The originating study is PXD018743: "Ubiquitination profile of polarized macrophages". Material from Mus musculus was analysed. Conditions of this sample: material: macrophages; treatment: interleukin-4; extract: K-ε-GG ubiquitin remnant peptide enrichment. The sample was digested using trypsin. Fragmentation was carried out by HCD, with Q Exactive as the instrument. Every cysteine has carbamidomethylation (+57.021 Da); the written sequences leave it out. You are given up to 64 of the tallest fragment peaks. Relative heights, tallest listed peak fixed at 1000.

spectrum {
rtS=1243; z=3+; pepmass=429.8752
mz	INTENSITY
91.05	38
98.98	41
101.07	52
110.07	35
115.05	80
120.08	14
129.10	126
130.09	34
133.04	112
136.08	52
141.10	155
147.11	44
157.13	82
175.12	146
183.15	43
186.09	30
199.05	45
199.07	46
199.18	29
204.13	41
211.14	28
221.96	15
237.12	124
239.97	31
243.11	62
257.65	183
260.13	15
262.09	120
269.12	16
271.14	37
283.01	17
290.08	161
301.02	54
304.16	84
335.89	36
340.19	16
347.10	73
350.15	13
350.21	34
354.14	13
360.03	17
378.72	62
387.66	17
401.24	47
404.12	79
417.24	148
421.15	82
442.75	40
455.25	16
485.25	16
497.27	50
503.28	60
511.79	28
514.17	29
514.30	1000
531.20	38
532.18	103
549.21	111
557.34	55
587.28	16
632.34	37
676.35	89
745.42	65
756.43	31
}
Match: CEGGQK(+114.04)PLER
Confidence: 99%
Lower-ranked matches: -
Formula: C51H86N18O19S | Theoretical neutral mass: 1286.6037 Da | Precursor error: +0.0 ppm | Explained intensity: 59% | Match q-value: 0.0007 | Species: Mus musculus | Cleavage: one end was not made by the enzyme | Order not shown by the fragments: C1-E2
Identified fragments: 101.07: imm. Q, 115.05: internal GG, 133.04: a1, 175.12: y1, 183.15: internal PL-CO, 186.09: internal GQ, 211.14: internal PL, 243.11: internal GGQ, 257.65: y4 2+, 262.09: a2, 290.08: b2, 304.16: y2, 340.19: internal PLE, 347.10: b3, 378.72: y5 2+, 387.66: b6 2+, 404.12: b4, 417.24: y3, 442.75: y6 2+, 497.27: y4-NH3, 514.17: b5-H2O, 514.30: y4, 532.18: b5